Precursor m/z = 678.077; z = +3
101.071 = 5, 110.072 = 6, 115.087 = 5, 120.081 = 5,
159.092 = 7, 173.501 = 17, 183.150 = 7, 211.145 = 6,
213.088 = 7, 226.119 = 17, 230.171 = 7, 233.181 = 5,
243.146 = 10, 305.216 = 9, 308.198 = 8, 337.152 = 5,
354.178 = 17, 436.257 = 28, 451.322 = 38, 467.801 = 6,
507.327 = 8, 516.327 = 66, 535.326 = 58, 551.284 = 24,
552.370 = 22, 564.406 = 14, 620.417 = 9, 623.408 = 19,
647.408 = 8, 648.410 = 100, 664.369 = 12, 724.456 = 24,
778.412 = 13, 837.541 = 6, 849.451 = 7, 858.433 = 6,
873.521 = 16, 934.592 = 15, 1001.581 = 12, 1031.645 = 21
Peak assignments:
m/z 451.32: y1 +K(+304.21)
m/z 552.37: y2 +T
m/z 623.41: y3 +A
m/z 724.46: y4 +T
m/z 837.54: y5 +L
m/z 934.59: y6 +P
m/z 467.80: y6^2+
m/z 1031.65: y7 +P
m/z 516.33: y7^2+
m/z 436.26: b1 +(+304.21)-M
m/z 535.33: b2 +V
m/z 648.41: b3 +I
m/z 873.52: b5 +PQ
m/z 1001.58: b6 +Q
m/z 507.33: a2
m/z 620.42: a3
m/z 183.15: int. IP-CO
m/z 211.15: int. IP
m/z 226.12: int. PQ
m/z 308.20: int. PPL
m/z 354.18: int. PQQ
m/z 101.07: immonium Q
m/z 305.22: intact tag
Likeliest peptide: (+304.21)-MVIPQQPPLTATK(+304.21)
Confidence: very high
Modified residues: a TMTpro tag on the N-terminus and a TMTpro tag on K13
Theoretical neutral mass: 2031.2048 Da
Source protein: Lipoma-preferred partner homolog (Lpp, Q8BFW7)
Location: 165-177
Protein's organism: Mus musculus
Stretches of unproven order: P4-Q5

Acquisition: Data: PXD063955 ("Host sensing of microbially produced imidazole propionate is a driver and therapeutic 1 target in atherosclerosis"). The sample was obtained from Mus musculus. Proteolytic enzyme: trypsin. MS instrument: Orbitrap Fusion | fragmentation: HCD.